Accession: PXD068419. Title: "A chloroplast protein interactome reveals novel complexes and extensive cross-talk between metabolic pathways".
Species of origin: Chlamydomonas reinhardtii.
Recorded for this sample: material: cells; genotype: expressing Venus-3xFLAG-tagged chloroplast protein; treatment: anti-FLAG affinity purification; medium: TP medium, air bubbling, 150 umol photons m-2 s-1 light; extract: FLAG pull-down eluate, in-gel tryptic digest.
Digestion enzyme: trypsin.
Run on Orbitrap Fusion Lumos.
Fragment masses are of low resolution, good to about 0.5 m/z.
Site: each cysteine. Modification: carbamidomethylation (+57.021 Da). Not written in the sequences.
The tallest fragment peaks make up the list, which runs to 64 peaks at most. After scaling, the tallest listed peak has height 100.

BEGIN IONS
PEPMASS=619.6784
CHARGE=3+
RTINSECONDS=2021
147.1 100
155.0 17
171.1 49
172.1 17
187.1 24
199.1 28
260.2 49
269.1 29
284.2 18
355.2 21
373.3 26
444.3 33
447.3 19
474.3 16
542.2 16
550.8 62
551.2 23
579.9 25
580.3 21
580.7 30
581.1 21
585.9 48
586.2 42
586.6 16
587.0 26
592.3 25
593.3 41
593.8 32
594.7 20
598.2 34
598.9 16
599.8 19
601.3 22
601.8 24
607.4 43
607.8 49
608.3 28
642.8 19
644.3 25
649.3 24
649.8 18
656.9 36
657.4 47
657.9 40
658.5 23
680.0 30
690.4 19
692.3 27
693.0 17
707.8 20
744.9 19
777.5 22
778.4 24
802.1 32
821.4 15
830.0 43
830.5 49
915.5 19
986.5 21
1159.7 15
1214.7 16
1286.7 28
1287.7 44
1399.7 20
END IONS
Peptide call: TPGNEAEFRQALVALLK
ID confidence: very strong, 99%
Alternatives: -
Modifications: none
Elemental formula: C83H137N23O25
Calculated monoisotopic mass: 1856.0156 Da
Cleavages seen: 12 of 16
From protein: Nucleoplasmin-like domain-containing protein (CHLRE_12g551050v5, A0A2K3D658)
Position in protein: 309-325
Species: Chlamydomonas reinhardtii
Observed mass: 1856.013 Da
Residues whose order the peaks leave open: G3-N4, F8-A11
Explained peaks: 147.1: y(1) | 171.1: a(2) | 187.1: y(3)^2 | 199.1: b(2) | 260.2: y(2) | 373.3: y(3) | 444.3: y(4) | 579.9: y(10)^2 | 586.2: y(16)^3 | 592.3: b(11)-H2O^2 | 601.3: b(11)^2 | 644.3: y(11)^2 | 657.9: b(12)^2 | 680.0: y(12)^2 | 707.8: b(13)^2 | 744.9: y(13)^2 | 830.0: y(15)^2 | 1287.7: y(11)